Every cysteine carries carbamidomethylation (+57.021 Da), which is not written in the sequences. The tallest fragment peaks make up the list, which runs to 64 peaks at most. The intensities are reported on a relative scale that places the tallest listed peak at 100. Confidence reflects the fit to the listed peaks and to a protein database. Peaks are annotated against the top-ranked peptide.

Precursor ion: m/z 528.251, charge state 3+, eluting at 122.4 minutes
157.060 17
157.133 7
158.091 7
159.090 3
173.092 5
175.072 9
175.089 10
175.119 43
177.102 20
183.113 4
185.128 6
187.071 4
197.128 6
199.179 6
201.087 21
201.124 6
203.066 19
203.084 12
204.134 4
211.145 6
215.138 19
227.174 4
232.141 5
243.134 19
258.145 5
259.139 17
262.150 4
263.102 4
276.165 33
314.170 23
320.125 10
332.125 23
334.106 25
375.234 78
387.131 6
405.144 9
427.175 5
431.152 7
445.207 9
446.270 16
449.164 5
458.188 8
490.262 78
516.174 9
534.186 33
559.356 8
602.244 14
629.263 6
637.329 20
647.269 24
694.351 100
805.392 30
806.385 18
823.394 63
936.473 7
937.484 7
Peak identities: y1 +R = 175.119, y2 +T = 276.165, y3 +V = 375.234, y4 +D = 490.262, y5 +F = 637.329, y6 +G = 694.351, y7 +E = 823.394, y8 +I = 936.473, b2 +SD = 203.066, b3 +M = 334.106, b4 +A = 405.144, b5 +E = 534.186, b6 +L = 647.269, y1-17 = 158.091, y2-17 = 259.139, b4-18 = 387.131, b5-18 = 516.174, b6-18 = 629.263, a2 = 175.072, internal AE-28 = 173.092, internal MA-28 = 175.089, internal VT-18 = 183.113, internal EG = 187.071, internal LI-28 = 199.179, internal AE = 201.087, internal VT = 201.124, internal MA = 203.084, internal EL-28 = 215.138, internal LI = 227.174, internal EL = 243.134, internal FD = 263.102, internal AEL = 314.170, internal GFD = 320.125, internal MAE = 332.125, internal MAEL = 445.207, internal EGFD = 449.164, y8 iso1 = 937.484
Best hit: SDMAELIEGFDVTR
P(correct): 0.99
Protein match: Glutamate--tRNA ligase 1 (gltX1, Q5LWB2) | Position in protein: 281-294 | Species: Ruegeria pomeroyi | Observed mass: 1581.731 Da | Order not fixed by the main ion series: S1-D2

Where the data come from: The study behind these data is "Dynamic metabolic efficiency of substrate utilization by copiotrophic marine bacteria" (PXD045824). The study covers Alteromonas macleodii and Ruegeria pomeroyi DSS-3. The peptides result from digestion with trypsin. For these measurements the instrument was Orbitrap Fusion.